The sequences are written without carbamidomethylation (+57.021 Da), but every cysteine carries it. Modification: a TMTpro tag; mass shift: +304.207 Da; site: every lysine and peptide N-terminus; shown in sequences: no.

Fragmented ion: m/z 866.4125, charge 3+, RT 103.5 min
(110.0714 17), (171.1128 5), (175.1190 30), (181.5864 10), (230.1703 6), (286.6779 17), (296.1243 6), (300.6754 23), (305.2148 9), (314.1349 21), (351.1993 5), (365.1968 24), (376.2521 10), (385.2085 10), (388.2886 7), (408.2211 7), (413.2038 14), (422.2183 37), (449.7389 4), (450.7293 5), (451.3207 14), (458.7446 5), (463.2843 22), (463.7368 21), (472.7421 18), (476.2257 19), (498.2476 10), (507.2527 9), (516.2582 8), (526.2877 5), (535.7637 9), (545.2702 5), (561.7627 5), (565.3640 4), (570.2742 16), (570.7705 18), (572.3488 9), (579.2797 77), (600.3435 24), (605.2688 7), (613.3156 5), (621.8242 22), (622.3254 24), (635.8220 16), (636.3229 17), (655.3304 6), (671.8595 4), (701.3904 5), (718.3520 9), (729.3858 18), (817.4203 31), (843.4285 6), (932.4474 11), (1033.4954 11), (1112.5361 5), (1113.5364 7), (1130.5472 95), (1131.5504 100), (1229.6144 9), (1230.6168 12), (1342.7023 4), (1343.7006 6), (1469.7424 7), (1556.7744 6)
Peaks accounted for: 175.1190 -> y1, 476.2257 -> y3, 605.2688 -> y4, 718.3520 -> y5, 817.4203 -> y6, 932.4474 -> y7, 1033.4954 -> y8, 1130.5472 -> y9, 1229.6144 -> y10, 1342.7023 -> y11, 671.8595 -> y11++, 376.2521 -> b1, 463.2843 -> b2, 600.3435 -> b3, 300.6754 -> b3++, 729.3858 -> b4, 365.1968 -> b4++, 843.4285 -> b5, 422.2183 -> b5++, 472.7421 -> b6++, 1112.5361 -> y9-H2O, 463.7368 -> b6-H2O++, 507.2527 -> b7-H3PO4++, 535.7637 -> b8-H3PO4++, 579.2797 -> b9-H3PO4++, 635.8220 -> b10-H3PO4++, 572.3488 -> a3, 701.3904 -> a4, 296.1243 -> int(PTD-H2O), 314.1349 -> int(PTD), 413.2038 -> int(VPTD), 526.2877 -> int(PTDVL), 655.3304 -> int(PTDVLE), 110.0714 -> immonium H, 305.2148 -> intact tag, 636.3229 -> b10-H3PO4++ isotope, 1113.5364 -> y9-H2O isotope, 1131.5504 -> y9 isotope, 1230.6168 -> y10 isotope, 1343.7006 -> y11 isotope
Ranking: {"ASHENTS(ph)GSLVPTDVLEWDR": "50%", "ASHENT(ph)SGSLVPTDVLEWDR": "35%", "ASHENTSGS(ph)LVPTDVLEWDR": "10%"}
The peaks do not settle the modification site.
From protein: histone acetyltransferase (PF3D7_0416400, C0H4A7)
Species: Plasmodium falciparum
Precursor neutral mass: 2596.216 Da

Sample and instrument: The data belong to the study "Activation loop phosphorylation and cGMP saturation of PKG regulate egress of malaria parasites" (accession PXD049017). Source species: Plasmodium falciparum 3D7. The sample: strain: 3D7; material: schizonts; treatment: compound 2 for 2 h then washout for 15 min; extract: phosphopeptides (SMOAC TiO2 and Fe-NTA), high pH reversed-phase fraction; tmt mix: PKG-GFP control, pkg T695A and pkg T695E lines (rapamycin treated), 3 biological x 2 technical replicates; fraction: 4. Peptides were produced with trypsin as the protease. The spectra come from Orbitrap Eclipse, and fragmentation was by HCD.